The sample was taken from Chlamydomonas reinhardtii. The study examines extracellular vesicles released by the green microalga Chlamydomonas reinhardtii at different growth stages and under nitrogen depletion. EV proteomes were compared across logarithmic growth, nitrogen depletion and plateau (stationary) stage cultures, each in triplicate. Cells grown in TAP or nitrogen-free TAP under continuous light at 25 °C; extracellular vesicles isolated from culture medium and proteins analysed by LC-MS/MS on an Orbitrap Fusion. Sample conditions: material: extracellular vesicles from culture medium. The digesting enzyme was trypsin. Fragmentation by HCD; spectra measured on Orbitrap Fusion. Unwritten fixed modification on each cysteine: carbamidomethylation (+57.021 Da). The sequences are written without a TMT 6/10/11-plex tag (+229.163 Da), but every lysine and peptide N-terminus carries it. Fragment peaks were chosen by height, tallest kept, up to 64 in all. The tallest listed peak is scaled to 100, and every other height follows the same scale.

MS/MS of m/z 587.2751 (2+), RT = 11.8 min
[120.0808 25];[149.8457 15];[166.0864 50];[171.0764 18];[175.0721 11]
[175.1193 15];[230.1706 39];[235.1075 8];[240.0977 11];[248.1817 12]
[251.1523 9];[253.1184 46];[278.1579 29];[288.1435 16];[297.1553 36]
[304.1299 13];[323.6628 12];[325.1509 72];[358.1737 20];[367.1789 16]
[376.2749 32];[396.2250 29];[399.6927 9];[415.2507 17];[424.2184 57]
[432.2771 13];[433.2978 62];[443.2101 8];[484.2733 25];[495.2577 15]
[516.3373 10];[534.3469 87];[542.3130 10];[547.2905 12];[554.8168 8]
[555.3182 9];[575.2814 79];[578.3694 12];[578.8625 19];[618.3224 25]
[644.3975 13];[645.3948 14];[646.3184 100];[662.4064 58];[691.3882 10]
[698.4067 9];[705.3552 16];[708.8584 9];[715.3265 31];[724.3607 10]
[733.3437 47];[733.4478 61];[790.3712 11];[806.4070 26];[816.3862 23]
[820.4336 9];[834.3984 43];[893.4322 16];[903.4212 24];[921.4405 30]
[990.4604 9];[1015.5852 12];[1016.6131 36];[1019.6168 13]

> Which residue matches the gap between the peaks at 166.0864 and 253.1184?
The gap equals 87.0320 and corresponds to serine (S), which has a residue mass of 87.0320.

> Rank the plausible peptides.
AGGCASTSSF, probability 99%

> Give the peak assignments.
166.0864 (y1 +F), 253.1184 (y2 +S), 415.2507 (b3 +AGG), 575.2814 (b4 +C), 646.3184 (b5 +A), 733.3437 (b6 +S), 834.3984 (b7 +T), 235.1075 (y2-H2O), 816.3862 (b7-H2O), 903.4212 (b8-H2O), 990.4604 (b9-H2O), 547.2905 (a4), 618.3224 (a5), 705.3552 (a6), 806.4070 (a7), 120.0808 (imm. F), 230.1706 (cleaved tag)

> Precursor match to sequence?
Theory gives m/z 587.2740; the error is then +1.8 ppm.